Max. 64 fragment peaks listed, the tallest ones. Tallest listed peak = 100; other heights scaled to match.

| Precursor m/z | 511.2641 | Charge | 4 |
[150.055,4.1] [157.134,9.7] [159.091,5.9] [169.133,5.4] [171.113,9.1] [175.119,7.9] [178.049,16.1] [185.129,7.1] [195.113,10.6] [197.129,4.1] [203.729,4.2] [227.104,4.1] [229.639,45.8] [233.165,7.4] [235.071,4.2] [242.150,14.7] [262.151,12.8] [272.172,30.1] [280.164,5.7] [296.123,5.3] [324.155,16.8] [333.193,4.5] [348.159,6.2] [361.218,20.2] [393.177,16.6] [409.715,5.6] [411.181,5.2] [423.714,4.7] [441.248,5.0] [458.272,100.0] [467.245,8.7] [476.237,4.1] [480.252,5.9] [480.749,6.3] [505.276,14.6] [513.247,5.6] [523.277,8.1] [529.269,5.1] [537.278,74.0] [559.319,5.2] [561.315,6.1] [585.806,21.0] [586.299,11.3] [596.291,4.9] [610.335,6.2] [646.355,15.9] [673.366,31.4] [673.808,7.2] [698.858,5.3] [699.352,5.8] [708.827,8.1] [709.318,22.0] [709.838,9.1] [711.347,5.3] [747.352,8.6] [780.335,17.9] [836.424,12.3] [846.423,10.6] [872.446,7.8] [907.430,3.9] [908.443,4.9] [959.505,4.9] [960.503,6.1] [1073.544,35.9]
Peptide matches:
1. LFDHPHVLNPPESTPVSR [very high]
Mass error: -5.3 ppm | Explained intensity: 57% | Backbone bonds with an ion: 12 of 17 | Precursor neutral mass: 2041.027 Da | Residues the ladder does not order: L1-H4, P5-H6, P11-E12
Peak annotations:
175.119: y1+
262.151: y2+
361.218: y3+
458.272: y4+
229.639: y4++
559.319: y5+
280.164: y5++
646.355: y6+
872.446: y8+
513.247: b4+
747.352: b6+
846.423: b7+
423.714: b7++
959.505: b8+
480.252: b8++
1073.544: b9+
537.278: b9++
585.806: b10++
698.858: b12++
441.248: y4-NH3+
233.165: a2+
169.133: int. PV-CO
195.113: int. PP
197.129: int. PV
227.104: int. PE
324.155: int. PPE
561.315: int. PHVLN
480.749: b8++ 13C

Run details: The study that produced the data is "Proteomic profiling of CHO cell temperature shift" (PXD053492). The sample comes from Cricetulus griseus. Protein digestion was performed with trypsin. The peptide ions were fragmented by HCD; the mass spectrometer was Orbitrap Eclipse.